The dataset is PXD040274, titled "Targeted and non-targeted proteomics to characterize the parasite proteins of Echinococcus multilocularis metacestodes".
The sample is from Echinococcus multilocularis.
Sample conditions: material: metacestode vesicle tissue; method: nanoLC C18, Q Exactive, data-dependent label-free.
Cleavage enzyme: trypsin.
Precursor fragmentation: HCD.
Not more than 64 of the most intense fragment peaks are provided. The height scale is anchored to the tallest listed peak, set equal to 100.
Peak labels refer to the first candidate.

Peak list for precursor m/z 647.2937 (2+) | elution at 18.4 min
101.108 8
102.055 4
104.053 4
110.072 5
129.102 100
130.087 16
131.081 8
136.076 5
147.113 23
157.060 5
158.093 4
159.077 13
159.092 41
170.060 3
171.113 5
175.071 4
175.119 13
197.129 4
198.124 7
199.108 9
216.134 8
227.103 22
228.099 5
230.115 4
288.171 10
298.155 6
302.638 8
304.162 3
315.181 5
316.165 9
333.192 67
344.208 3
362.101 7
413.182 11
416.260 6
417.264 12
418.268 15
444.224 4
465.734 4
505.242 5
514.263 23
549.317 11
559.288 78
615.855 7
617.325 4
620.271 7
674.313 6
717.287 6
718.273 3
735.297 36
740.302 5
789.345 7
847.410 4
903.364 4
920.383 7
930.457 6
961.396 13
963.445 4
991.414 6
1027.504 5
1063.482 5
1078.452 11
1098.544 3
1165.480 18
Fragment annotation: 129.102 -> y1-H2O, 559.288 -> y4, 333.192 -> y2, 159.092 -> W immonium, 735.297 -> b7, 147.113 -> y1, 227.103 -> internal-PE, 1165.480 -> y10, 130.087 -> y1-NH3, 961.396 -> b9, 159.077 -> internal-SA, 413.182 -> internal-PEW, 1078.452 -> y9, 199.108 -> b2-NH3, 316.165 -> y2-NH3, 216.134 -> b2, 101.108 -> a1, 131.081 -> internal-SA-CO, 920.383 -> y7, 198.124 -> b2-H2O, 789.345 -> y6, 620.271 -> b6, 362.101 -> internal-MDD, 717.287 -> b7-H2O, 674.313 -> y5, 991.414 -> y8, 315.181 -> y2-H2O, 157.060 -> internal-SS-H2O, 505.242 -> b5, 175.071 -> internal-SS, 104.053 -> M immonium, 444.224 -> y3-H2O, 903.364 -> y7-NH3, 102.055 -> E immonium, 718.273 -> b7-NH3
Assignment: KSSAMDDPEWK
Reliability: high
Could also be: nothing close
PTMs: none; Formula: C55H84N14O20S; Error: +1.7 ppm; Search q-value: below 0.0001; Protein match: Gelsolin (EmuJ_000882300, A0A068Y9I0); Precursor neutral mass: 1292.573 Da